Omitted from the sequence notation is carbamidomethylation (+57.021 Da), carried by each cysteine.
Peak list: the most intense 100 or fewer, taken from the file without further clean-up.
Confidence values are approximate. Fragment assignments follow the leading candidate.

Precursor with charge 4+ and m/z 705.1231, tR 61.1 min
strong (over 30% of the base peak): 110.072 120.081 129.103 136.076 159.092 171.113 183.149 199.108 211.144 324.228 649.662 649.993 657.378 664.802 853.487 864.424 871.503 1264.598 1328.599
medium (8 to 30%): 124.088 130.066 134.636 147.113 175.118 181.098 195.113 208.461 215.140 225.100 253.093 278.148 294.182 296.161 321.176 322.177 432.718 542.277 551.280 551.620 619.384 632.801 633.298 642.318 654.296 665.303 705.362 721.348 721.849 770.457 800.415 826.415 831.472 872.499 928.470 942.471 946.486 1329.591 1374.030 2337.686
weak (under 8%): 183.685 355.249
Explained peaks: y1 +K (147.113), y3 +SS (321.176), y5 +WM(ox) (654.296), y7 +PL (864.424), y7^2 (432.718), y11 (1328.599), y11^2 (664.802), y12^2 +I (721.348), y14^2 +PI (826.415), y14^3 (551.280), y17^3 +PPT (649.662), b6 (657.378), b7 +I (770.457), b8 +T (871.503), y1-H2O (129.103), y11-CH4SO (1264.598), y11-CH4SO^2 (632.801), b3-H2O^2 (120.081), b8-H2O (853.487), int. TP-CO (171.113), int. TP-H2O (181.098), int. PI-CO (183.149), int. PP (195.113), int. TP (199.108), int. PI (211.144), int. TI (215.140), int. DH-CO (225.100), int. DH (253.093), int. TPP-H2O (278.148), int. TPP (296.161), int. PII (324.228), int. PPTPII (619.384), imm H (110.072), imm W (159.092), y11-CH4SO^2 isotope (633.298), y17^3 isotope (649.993), y11^2 isotope (665.303), y12^2 isotope (721.849), b8 isotope (872.499), y11 isotope (1329.591)
Peptide matches: {"KAGWTIITPPTPIIPDDHPLWM(ox)SSK": 0.90}
Calculated mass: 2816.4571 Da; Error: +2.2 ppm; Explained intensity: 79%; Bond coverage: 10 of 24; From protein: Glycine amidinotransferase, mitochondrial (GATM, P50440); Residues: 332-356; Neutral mass: 2816.463 Da

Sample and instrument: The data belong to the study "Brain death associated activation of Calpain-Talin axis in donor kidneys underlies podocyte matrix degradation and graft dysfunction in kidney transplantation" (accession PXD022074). Sample organism: Homo sapiens. Sample conditions: run type: fraction series; material: kidney cortex biopsy, pooled; fraction: gel slice 15. Enzyme used for proteolysis: trypsin. Instrument used: Q Exactive HF.